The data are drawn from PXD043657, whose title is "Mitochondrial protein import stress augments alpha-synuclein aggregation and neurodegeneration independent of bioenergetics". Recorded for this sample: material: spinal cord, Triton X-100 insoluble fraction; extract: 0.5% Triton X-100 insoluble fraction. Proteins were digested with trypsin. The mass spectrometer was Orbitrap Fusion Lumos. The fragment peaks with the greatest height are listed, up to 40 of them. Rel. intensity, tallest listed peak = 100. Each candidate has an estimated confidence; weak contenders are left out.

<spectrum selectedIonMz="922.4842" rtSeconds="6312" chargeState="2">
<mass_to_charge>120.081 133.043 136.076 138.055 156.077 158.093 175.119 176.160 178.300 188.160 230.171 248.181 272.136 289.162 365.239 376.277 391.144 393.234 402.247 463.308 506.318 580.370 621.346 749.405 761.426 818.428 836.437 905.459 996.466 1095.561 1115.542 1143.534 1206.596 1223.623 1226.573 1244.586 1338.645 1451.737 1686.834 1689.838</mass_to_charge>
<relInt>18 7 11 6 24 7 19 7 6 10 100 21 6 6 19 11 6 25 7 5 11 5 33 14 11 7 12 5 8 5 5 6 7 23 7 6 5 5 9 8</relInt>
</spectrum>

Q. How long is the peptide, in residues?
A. Number of residues: 14.

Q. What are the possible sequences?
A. {"[TMT6plex]-YLDQSC[Carbamidomethyl]FTVVLGGR": 0.99}

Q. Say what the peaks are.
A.
mz,ion
120.081,imm. F
133.043,imm. C(cam)
136.076,imm. Y
158.093,y1-NH3
175.119,y1
230.171,tag ion
272.136,y3-NH3
289.162,y3
365.239,a1
393.234,b1
402.247,y4
506.318,b2
621.346,b3
749.405,b4
818.428,b5-H2O
836.437,b5
996.466,b6
1095.561,y10
1115.542,a7
1143.534,b7
1206.596,y11-NH3
1223.623,y11
1226.573,b8-H2O
1244.586,b8
1338.645,y12
1451.737,y13

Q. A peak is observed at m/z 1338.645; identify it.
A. Peak at m/z 1338.645, assigned y12: the last 12 residues (DQSCFTVVLGGR), charge 1+.

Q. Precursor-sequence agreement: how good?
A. Error in ppm: +2.0 (calculated m/z 922.4823).

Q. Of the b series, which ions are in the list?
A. b1, b2, b3, b4, b5, b6, b7 and b8.